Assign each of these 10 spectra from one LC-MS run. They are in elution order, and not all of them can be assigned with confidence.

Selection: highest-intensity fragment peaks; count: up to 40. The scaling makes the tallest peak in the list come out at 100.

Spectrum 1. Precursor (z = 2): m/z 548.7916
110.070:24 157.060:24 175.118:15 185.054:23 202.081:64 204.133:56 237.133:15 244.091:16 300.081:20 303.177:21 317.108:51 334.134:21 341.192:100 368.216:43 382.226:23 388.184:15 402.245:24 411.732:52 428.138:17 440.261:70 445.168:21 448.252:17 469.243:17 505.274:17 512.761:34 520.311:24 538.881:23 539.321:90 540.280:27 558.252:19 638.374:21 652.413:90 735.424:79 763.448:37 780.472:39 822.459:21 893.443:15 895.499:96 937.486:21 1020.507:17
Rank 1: SNDQLVVHGK (prob. 99%)
Formula: C46H77N15O16
Marked peaks:
ion	m/z
H immonium	110.070
b2-NH3	185.054
b2	202.081
y2	204.133
internal-VH	237.133
internal-DQ	244.091
b3-NH3	300.081
b3	317.108
y3	341.192
y7-NH3++	382.226
b4-NH3	428.138
y4	440.261
b4	445.168
y8++	448.252
y9++	505.274
precursor-NH3++	540.280
b5	558.252
y6	652.413
y7-NH3	763.448
y7	780.472
b8	893.443
y8	895.499

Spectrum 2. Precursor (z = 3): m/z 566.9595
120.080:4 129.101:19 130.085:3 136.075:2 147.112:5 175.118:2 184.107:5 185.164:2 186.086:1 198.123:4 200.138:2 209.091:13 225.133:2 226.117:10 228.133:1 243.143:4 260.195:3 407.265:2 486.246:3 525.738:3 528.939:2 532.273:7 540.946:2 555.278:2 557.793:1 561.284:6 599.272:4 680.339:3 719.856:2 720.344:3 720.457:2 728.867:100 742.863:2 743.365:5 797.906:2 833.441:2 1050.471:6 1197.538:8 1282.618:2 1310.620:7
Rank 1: NKPMYRPEFEFLK (prob. 90%)
Formula: C80H119N19O20S
Marked peaks:
ion	m/z
F immonium	120.080
y1-H2O	129.101
y1-NH3	130.085
Y immonium	136.075
y1	147.112
b2-H2O	225.133
b2-NH3	226.117
b2	243.143
y2	260.195
y3	407.265
y11+++	486.246
precursor-NH3+++	561.284
y10++	680.339
y11-H2O++	719.856
b11++	720.344
y11++	728.867

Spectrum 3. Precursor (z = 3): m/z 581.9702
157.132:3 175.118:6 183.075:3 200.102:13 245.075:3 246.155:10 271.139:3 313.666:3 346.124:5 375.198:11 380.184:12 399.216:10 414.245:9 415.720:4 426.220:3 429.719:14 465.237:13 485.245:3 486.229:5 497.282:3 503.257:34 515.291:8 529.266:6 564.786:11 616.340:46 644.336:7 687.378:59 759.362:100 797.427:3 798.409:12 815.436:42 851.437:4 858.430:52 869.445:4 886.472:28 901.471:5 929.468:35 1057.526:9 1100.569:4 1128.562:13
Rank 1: RGTVTEDVAQAIQEAR (prob. 99%)
Formula: C71H122N24O27
Marked peaks:
ion	m/z
y1	175.118
internal-AQ	200.102
internal-ED	245.075
y2	246.155
internal-AQA	271.139
b6-H2O++	313.666
internal-TED	346.124
y3	375.198
b7++	380.184
y7-H2O++	399.216
b4	414.245
b8++	429.719
b9++	465.237
y4-H2O	485.245
y4-NH3	486.229
b5-H2O	497.282
y4	503.257
b5	515.291
b10++	529.266
b11++	564.786
y5	616.340
b6	644.336
y6	687.378
b7	759.362
y7-H2O	797.427
y7-NH3	798.409
y7	815.436
b8	858.430
y8-NH3	869.445
y8	886.472
a9	901.471
b9	929.468
b10	1057.526
y10	1100.569
b11	1128.562

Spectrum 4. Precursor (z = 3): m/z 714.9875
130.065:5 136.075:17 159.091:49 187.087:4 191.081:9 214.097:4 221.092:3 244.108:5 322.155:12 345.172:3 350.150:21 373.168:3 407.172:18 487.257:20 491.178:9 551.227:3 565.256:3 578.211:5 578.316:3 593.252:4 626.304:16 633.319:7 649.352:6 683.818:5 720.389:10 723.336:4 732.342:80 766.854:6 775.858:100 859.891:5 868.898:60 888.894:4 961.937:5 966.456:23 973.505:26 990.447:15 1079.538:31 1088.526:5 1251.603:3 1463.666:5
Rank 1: YGWWSPDYDPSRPSASGSK (prob. 99%)
Formula: C97H131N25O31
Marked peaks:
ion	m/z
Y immonium	136.075
W immonium	159.091
b2	221.092
internal-GW	244.108
internal-WW-CO	345.172
internal-WW	373.168
b3	407.172
y10++	487.257
internal-PDYD	491.178
a4	565.256
b4	593.252
y12++	626.304
y7	633.319
y13++	683.818
y14-H2O++	723.336
y14++	732.342
y15-H2O++	766.854
y15++	775.858
y16-H2O++	859.891
y16++	868.898
y17++	961.937
y10	973.505
y18++	990.447
y11	1088.526
y12	1251.603
y14	1463.666

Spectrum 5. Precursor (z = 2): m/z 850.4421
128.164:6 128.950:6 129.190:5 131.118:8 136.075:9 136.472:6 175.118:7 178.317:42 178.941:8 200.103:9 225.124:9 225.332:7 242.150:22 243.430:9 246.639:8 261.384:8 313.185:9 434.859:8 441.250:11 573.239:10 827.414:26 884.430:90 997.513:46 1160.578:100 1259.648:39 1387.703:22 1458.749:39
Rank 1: LQAQVYLGPTYYQR (prob. 99%)
Formula: C79H118N20O22
Marked peaks:
ion	m/z
Y immonium	136.075
y1	175.118
internal-QA	200.103
b2-NH3	225.124
b2	242.150
b3	313.185
b4	441.250
y6	827.414
y7	884.430
y8	997.513
y9	1160.578
y10	1259.648
y11	1387.703
y12	1458.749

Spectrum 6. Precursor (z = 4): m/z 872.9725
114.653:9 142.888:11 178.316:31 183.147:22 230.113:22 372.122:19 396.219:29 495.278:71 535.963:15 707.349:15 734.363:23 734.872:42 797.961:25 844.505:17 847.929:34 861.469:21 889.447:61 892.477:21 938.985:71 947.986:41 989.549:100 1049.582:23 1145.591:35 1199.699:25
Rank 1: TGAIEAVQHPHASNPALTVPLGQPLPPPPNRPSK (prob. 60%)
Marked peaks:
ion	m/z
b3	230.113
y9++	495.278
b14++	707.349
y15++	797.961
b17++	847.929
y25+++	861.469
b9-H2O	889.447
b19-H2O++	938.985
b19++	947.986
y9	989.549
y30+++	1049.582
b23++	1145.591
y11	1199.699

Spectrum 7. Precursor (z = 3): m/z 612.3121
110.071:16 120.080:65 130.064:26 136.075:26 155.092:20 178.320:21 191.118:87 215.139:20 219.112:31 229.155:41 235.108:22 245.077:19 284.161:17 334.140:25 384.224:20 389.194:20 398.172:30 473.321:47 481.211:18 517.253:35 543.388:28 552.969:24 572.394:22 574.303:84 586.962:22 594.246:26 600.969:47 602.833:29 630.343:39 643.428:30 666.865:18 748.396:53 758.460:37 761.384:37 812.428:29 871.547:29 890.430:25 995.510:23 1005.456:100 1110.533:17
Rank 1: NPQYQWM[+15.9949]LDAVGLRK (prob. 99%)
Formula: C82H127N23O23S
Marked peaks:
ion	m/z
Y immonium	136.075
y4	473.321
y5	572.394
y14+++	574.303
y10++	602.833
y6	643.428
y11++	666.865
y12++	748.396
y7	758.460
y13++	812.428
y8	871.547

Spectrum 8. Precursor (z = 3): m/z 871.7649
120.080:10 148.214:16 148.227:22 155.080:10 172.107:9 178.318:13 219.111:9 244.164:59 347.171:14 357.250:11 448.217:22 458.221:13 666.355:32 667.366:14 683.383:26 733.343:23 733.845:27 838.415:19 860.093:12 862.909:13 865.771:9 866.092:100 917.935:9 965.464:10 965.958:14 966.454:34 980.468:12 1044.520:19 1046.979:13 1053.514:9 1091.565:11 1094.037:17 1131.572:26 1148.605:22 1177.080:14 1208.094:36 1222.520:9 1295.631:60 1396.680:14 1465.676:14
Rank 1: QADIVRPPPSSPGEEEQEYFLPK (prob. 60%)
Marked peaks:
ion	m/z
F immonium	120.080
internal-PG	155.080
a2	172.107
y2	244.164
y3	357.250
b6-NH3	666.355
b6	683.383
y12++	733.343
y12++ M+1	733.845
precursor-H2O+++	865.771
precursor-NH3+++	866.092
b18-NH3++	965.464
y17++	965.958
b19-NH3++	1046.979
y8	1053.514
b11-NH3	1131.572
b11	1148.605
y12	1465.676

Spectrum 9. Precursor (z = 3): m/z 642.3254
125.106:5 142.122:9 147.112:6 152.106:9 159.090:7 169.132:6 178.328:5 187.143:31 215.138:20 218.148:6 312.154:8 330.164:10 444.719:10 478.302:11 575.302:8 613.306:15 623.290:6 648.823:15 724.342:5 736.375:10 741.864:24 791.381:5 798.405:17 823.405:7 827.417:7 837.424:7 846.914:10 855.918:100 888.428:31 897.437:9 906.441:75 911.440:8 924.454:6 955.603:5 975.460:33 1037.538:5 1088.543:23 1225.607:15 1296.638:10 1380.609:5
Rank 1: LTDLWAHLSPTDEDLAK (prob. 99%)
Formula: C86H133N21O29
Marked peaks:
ion	m/z
y1	147.112
W immonium	159.090
a2	187.143
b2	215.138
y2	218.148
b3-H2O	312.154
b3	330.164
y8++	444.719
y5	575.302
y11++	613.306
y12++	648.823
y13++	741.864
y7	791.381
y14++	798.405
b7	837.424
y15-H2O++	846.914
y15++	855.918
y8	888.428
y16-H2O++	897.437
y16++	906.441
y9	975.460
b9	1037.538
y10	1088.543
y11	1225.607
y12	1296.638

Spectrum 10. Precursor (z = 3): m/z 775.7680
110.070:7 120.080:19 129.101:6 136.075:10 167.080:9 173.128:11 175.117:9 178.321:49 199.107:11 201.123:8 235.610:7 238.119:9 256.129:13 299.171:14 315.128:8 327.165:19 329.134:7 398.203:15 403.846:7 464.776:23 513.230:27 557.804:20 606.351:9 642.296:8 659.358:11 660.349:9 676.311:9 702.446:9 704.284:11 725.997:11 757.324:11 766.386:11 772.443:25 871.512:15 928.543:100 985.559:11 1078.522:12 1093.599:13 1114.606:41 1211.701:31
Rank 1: RFQQVIVNEPSVPETISILR (prob. 90%)
Formula: C104H173N29O31
Marked peaks:
ion	m/z
F immonium	120.080
internal-IS-CO	173.128
y1	175.117
internal-IS	201.123
y8++	464.776
b9++	557.804
y11++	606.351
b5	659.358
y6	702.446
b6	772.443
b7	871.512
y8	928.543
b8	985.559
b9	1114.606
y11	1211.701

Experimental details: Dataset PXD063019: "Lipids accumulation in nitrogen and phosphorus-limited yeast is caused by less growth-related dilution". Organisms in this study: Yarrowia lipolytica and Rhodotorula toruloides. Sample details: strain: IFO0880; material: cells; method: label-free data-dependent acquisition, Orbitrap Fusion Lumos. enzyme=trypsin. Fragmentation by HCD.